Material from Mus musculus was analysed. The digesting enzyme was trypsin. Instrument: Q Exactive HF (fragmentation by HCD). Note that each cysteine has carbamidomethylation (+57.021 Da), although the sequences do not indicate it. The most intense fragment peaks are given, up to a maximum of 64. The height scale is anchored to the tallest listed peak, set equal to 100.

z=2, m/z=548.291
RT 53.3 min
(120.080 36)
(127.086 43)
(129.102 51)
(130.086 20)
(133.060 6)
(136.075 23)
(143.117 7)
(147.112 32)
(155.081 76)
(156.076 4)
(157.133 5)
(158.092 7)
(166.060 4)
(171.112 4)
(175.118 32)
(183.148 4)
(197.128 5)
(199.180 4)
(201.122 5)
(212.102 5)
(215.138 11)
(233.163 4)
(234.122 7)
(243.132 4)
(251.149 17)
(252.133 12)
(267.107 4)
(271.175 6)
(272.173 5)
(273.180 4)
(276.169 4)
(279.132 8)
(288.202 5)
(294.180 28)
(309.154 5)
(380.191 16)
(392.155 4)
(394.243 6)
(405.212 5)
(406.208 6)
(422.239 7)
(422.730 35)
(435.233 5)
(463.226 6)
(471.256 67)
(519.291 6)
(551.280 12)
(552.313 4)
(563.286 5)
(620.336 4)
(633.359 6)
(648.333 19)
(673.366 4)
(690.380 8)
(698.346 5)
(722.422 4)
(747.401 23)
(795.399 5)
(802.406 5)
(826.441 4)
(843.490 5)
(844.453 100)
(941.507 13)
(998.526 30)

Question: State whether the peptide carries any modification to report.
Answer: No modifications to list.

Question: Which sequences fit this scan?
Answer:
  PGPPGGPIEFK: confident

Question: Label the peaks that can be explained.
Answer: 844.453 (y8), 155.081 (b2), 471.256 (y9^2+), 129.102 (y1-H2O), 127.086 (a2), 120.080 (imm F), 422.730 (y8^2+), 147.112 (y1), 998.526 (y10), 294.180 (y2), 747.401 (y7), 130.086 (y1-NH3), 941.507 (y9), 252.133 (b3), 551.280 (int(PGGPIE)), 215.138 (int(IE-CO)), 690.380 (y6), 234.122 (b3-H2O), 422.239 (int(PGGPI)), 633.359 (y5), 463.226 (b6), 406.208 (b5), 519.291 (int(PPGGPI)), 802.406 (b9), 405.212 (y3-H2O), 212.102 (int(PGG)), 435.233 (a6), 309.154 (int(GPPG)), 826.441 (y8-H2O), 276.169 (y2-H2O), 673.366 (b8), 243.132 (int(IE))

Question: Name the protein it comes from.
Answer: Titin (Ttn, A2ASS6), residues 28755 to 28765.